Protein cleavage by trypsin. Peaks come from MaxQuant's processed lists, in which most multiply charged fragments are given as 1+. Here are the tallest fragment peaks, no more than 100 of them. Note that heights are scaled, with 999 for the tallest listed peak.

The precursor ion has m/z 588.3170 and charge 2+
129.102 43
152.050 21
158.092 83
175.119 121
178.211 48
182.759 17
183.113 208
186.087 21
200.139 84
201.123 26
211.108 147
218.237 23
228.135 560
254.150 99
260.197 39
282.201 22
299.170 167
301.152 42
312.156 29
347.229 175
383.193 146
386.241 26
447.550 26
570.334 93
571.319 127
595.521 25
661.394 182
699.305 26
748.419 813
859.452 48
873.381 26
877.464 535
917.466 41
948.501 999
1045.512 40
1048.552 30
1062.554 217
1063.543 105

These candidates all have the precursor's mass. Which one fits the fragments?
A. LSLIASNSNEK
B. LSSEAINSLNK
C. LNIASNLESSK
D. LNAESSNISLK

The answer is LNAESSNISLK, option D. Count the b and y ions that match: 2 for A, 2 for B, 3 for C and 8 for D.

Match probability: 0.99
What each peak is:
y1-H2O	129.10
NA-CO internal	158.09
IS-H2O internal	183.11
NA internal	186.09
a2	200.14
IS internal	201.12
b2-NH3	211.11
b2	228.14
y2	260.20
b3	299.17
y3	347.23
y6	661.39
y7	748.42
y8-H2O	859.45
y8	877.46
y9	948.50
y10-NH3	1045.51